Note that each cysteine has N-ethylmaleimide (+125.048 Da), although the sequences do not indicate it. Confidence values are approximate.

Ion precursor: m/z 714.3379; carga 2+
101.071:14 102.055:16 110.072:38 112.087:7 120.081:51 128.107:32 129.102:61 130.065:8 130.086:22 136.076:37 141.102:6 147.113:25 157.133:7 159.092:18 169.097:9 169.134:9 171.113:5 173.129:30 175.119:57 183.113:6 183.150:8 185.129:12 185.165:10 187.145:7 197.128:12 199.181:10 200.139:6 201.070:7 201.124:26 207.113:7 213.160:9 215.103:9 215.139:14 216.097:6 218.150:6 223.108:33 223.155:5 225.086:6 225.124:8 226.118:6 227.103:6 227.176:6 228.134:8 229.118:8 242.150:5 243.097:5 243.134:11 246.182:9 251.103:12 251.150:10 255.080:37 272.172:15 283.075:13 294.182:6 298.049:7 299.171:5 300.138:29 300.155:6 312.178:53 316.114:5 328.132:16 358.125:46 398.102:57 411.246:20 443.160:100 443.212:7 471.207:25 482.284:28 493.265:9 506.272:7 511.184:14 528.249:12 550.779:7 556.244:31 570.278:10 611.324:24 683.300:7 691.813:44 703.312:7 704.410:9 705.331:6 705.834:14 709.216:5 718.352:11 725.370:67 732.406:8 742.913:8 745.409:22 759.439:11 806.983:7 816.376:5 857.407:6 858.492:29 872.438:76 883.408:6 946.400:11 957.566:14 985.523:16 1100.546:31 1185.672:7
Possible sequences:
1) CVDLFNEAVHR (confidence 99%)
PTMs: only the fixed ones
Precursor error: -3.6 ppm
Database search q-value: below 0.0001
Source protein: Protein xmas (xmas, Q9U3V9)
Position in protein: 1113-1123
Order not fixed by the main ion series: C1-V2
Fragment assignments: 443.16 (b3); 872.44 (y7); 725.37 (y6); 175.12 (y1); 312.18 (y2); 120.08 (immonium F); 110.07 (immonium H); 556.24 (b4); 1100.55 (y9); 300.14 (a2); 482.28 (y4); 611.32 (y5); 411.25 (y3); 102.06 (immonium E); 985.52 (y8); 328.13 (b2); 705.83 (precursor-NH3²⁺); 528.25 (a4); 946.40 (b7); 493.27 (y8²⁺); 550.78 (y9²⁺); 703.31 (b5); 112.09 (immonium R-NH3); 201.07 (a1); 300.16 (int. EAV); 705.33 (precursor-H2O²⁺)

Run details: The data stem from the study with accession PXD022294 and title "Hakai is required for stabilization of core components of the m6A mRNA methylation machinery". Taxonomy: Drosophila melanogaster. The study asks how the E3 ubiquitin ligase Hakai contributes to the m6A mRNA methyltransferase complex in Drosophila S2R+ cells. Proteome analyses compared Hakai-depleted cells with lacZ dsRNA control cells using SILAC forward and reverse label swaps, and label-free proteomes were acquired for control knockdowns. Sample details: strain: S2R+; material: cells; genotype: control knockdown (lacZ dsRNA). The sample was digested using trypsin. MS instrument: Q Exactive Plus | fragmentation: HCD.